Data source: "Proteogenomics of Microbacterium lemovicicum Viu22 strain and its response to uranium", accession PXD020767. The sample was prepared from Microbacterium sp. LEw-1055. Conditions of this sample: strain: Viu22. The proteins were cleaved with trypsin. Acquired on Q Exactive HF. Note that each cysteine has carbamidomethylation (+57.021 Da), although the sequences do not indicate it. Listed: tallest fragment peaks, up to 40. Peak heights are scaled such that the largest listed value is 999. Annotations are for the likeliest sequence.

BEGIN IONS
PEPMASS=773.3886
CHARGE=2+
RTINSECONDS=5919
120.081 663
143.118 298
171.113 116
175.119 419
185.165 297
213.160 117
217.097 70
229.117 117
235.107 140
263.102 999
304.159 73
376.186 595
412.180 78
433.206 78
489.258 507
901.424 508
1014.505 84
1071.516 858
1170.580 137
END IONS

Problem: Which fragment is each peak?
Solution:
  175.119 y1
  489.258 y3
  901.424 y7
  1014.505 y8
  1071.516 y9
  1170.580 y10
  263.102 b2
  376.186 b3
  235.107 a2
  143.118 int(GI-CO)
  171.113 int(GI)
  185.165 int(LV-CO)
  213.160 int(LV)
  229.117 int(DL)
  412.180 int(PADQ)
  120.081 imm F

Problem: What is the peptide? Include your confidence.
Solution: FDLVGIEPADQWR
Est. probability: 99%